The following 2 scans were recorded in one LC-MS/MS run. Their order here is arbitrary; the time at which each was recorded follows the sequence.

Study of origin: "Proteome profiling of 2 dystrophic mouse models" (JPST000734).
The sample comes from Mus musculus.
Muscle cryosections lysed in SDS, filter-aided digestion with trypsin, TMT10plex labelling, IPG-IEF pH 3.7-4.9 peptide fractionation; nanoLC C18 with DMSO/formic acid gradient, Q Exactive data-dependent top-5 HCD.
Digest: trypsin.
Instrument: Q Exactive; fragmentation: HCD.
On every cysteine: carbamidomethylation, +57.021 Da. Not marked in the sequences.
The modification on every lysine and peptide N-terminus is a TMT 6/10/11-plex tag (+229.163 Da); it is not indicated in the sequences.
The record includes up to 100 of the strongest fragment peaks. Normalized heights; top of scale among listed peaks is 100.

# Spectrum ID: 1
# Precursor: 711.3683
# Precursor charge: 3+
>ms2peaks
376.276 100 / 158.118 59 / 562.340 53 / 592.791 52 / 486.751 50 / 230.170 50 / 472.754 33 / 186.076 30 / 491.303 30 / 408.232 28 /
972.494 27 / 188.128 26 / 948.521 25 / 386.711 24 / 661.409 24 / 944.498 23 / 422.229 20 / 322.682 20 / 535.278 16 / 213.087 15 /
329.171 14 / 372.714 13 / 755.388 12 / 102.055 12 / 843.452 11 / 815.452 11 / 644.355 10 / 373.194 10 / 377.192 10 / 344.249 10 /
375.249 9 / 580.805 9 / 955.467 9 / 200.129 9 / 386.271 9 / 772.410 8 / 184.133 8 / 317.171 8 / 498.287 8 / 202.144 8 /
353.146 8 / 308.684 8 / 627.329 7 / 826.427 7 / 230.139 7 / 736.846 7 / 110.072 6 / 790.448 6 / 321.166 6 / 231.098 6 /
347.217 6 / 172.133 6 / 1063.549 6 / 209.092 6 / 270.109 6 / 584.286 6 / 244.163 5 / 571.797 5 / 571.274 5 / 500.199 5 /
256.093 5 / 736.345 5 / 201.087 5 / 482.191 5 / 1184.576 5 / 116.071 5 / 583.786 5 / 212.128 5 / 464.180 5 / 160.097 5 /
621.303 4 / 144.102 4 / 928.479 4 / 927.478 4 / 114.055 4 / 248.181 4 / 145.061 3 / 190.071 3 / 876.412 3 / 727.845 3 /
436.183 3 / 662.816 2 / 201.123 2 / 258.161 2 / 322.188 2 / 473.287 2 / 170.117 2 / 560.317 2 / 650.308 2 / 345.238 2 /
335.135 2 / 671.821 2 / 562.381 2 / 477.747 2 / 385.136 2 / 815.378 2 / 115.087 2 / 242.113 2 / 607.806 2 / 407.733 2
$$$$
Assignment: REEQAEPDGTEVADK
Probability: 99%
Peak assignments: imm E (102.055); int AE (201.087); int PD (213.087); cleaved tag (230.170); int TE (231.098); b2(2+) (258.161); int PDG (270.109); b3(2+) (322.682); y1 (376.276); b1 (386.271); b4(2+) (386.711); b5(2+) (422.229); b6-H2O(2+) (477.747); b6(2+) (486.751); y2 (491.303); b2-NH3 (498.287); int PDGTE (500.199); b7(2+) (535.278); y3 (562.340); y9-H2O(2+) (571.797); y9(2+) (580.805); b8-H2O(2+) (583.786); b8-H2O(2+) M+1 (584.286); b8(2+) (592.791); b9(2+) (621.303); b3-NH3 (627.329); b3 (644.355); y4 (661.409); b10-H2O(2+) (662.816); b10(2+) (671.821); b11(2+) (736.345); b11(2+) M+1 (736.846); b4-NH3 (755.388); b4 (772.410); y5 (790.448); a5 (815.452); b5-NH3 (826.427); b5 (843.452); a6 (944.498); y7 (948.521); b6-NH3 (955.467); b6 (972.494); y8 (1063.549); b8 (1184.576)
Elution time: 22.8 minutes

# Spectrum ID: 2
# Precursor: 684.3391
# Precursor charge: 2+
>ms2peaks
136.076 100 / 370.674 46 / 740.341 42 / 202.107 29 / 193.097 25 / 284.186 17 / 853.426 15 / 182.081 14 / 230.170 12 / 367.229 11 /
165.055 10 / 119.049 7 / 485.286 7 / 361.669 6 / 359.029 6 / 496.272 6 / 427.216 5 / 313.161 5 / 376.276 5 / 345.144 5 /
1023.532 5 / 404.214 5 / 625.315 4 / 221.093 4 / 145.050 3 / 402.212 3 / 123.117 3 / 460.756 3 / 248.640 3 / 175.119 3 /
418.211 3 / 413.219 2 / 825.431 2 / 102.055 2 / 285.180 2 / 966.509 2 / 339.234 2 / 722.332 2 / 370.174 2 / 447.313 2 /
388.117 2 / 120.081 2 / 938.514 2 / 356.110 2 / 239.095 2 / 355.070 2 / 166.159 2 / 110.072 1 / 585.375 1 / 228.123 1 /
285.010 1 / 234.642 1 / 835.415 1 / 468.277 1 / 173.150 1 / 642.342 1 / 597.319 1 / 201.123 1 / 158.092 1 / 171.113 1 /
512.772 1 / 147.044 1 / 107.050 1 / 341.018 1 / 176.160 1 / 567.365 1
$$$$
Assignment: HEEDLLGYY
Probability: 99%
Peak assignments: imm E (102.055); imm H (110.072); imm Y (136.076); int LG (171.113); y1 (182.081); int GY-CO (193.097); int GY (221.093); cleaved tag (230.170); a1 (339.234); y2 (345.144); b4-H2O(2+) (361.669); b1 (367.229); b4(2+) (370.674); b5-H2O(2+) (418.211); b5(2+) (427.216); a2 (468.277); b2 (496.272); a3 (597.319); b3 (625.315); b4-H2O (722.332); b4 (740.341); a5 (825.431); b5-H2O (835.415); b5 (853.426); a6 (938.514); b6 (966.509); b7 (1023.532)
Elution time: 45.9 minutes